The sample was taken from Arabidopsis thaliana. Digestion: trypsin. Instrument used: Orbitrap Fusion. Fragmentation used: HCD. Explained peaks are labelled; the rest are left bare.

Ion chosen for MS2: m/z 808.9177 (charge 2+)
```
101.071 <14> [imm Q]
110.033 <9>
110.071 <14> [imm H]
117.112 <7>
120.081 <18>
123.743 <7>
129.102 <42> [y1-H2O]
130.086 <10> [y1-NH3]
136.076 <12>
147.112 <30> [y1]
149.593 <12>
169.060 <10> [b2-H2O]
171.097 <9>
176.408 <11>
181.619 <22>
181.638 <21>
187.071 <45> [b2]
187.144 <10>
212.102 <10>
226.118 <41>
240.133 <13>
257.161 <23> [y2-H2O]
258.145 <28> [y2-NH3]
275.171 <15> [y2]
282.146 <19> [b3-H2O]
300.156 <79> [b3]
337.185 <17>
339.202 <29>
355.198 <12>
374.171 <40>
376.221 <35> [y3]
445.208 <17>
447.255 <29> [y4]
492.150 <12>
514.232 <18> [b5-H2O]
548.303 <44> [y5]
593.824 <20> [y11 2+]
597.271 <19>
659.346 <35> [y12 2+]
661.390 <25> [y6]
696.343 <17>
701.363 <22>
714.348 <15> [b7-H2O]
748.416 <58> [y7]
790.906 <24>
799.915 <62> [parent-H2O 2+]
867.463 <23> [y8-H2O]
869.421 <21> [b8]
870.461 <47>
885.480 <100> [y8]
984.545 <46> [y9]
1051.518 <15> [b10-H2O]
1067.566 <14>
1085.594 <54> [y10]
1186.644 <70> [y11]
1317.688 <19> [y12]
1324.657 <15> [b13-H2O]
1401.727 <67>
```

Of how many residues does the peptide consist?
Residues: 15.

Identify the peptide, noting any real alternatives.
EGLMTTVHSITATQK
Estimated confidence: very high
Lower-ranked matches: none

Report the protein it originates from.
Glyceraldehyde-3-phosphate dehydrogenase GAPC2, cytosolic (GAPC2, Q9FX54), residues 176 to 190; it is shared, with other genes numbering 6.